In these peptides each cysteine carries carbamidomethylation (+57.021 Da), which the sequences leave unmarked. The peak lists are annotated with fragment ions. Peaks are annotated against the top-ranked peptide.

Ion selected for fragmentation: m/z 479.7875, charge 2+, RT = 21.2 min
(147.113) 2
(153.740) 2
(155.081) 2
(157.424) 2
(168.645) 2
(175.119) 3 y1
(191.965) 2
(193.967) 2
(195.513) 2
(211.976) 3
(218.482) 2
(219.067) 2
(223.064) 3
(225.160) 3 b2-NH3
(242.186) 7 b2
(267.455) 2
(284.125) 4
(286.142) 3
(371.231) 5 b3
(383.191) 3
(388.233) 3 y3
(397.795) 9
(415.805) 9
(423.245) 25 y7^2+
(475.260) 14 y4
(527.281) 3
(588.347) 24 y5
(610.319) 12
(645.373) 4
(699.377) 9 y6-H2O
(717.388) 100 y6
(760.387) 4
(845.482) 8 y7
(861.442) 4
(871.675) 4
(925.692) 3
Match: LKELSNVR
Probability: 0.99
Runners-up: none found
Modified residues: none | Monoisotopic mass: 957.5607 Da | Precursor mass error: -0.3 ppm | Matched intensity: 70% | Cleavages seen: 6 of 7 | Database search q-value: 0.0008 | Precursor neutral mass: 957.560 Da

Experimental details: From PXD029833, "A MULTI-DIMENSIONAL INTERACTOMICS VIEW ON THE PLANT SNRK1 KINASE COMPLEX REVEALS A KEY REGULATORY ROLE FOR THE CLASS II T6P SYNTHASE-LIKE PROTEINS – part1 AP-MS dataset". This one is from Arabidopsis thaliana. Proteins were subjected to digestion with trypsin.